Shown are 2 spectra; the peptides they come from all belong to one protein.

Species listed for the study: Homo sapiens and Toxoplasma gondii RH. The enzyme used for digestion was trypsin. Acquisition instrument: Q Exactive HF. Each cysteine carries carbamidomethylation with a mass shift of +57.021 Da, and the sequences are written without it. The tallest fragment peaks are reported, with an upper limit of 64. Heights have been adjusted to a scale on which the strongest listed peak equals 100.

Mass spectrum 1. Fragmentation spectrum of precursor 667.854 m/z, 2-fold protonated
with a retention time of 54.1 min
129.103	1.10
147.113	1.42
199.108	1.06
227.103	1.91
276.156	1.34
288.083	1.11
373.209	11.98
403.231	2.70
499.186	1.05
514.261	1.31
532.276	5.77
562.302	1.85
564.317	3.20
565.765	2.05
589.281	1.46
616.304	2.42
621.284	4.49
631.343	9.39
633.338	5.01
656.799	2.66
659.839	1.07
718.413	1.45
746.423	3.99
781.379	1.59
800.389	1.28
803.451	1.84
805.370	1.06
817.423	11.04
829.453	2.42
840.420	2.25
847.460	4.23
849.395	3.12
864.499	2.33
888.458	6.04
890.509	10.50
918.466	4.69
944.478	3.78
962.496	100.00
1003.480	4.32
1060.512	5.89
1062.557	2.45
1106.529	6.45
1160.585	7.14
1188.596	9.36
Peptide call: IRYEAITDPEK, probability 99%
Fragment annotation: y1-H2O = 129.10; y1 = 147.11; int PE-CO = 199.11; int PE = 227.10; y2 = 276.16; y3 = 373.21; b4 = 562.30; y5 = 589.28; b5 = 633.34; b6 = 746.42; b7-H2O = 829.45; b8-H2O = 944.48; b8 = 962.50; b10 = 1188.60

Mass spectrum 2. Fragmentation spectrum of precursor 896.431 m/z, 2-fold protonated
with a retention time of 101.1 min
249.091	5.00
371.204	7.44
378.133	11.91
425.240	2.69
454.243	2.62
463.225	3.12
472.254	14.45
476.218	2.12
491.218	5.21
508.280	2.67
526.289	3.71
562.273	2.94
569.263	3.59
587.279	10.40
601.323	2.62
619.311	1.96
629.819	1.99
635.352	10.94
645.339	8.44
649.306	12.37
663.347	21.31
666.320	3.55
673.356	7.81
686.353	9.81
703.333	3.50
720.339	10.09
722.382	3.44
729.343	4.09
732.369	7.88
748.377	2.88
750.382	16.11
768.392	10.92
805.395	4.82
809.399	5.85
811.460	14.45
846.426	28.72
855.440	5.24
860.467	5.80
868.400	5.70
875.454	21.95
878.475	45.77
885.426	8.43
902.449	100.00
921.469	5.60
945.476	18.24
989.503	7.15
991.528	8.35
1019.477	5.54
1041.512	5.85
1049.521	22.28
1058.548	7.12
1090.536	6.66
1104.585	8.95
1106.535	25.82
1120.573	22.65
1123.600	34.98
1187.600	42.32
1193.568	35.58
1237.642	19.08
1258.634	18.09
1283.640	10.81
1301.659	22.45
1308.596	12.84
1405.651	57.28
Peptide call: TM[Oxidation]EINPTNPIM[Oxidation]EELK, probability 99%
Fragment annotation: b2 = 249.09; b3 = 378.13; a4 = 463.23; b4 = 491.22; y5-CH4SO = 601.32; y7-CH4SO = 811.46; y7 = 875.45; y8 = 989.50; y9 = 1090.54; y10-CH4SO = 1123.60; y10 = 1187.60; y11-CH4SO = 1237.64; y11-H2O = 1283.64

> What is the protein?
Heat shock protein 90 (BN1205_082150, A0A0F7V6Y1, Toxoplasma gondii).

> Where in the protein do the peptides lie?
IRYEAITDPEK (46-56), TMEINPTNPIMEELK (610-624).

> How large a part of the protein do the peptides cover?
The sequence coverage is 26 of 708 residues, equal to 4%.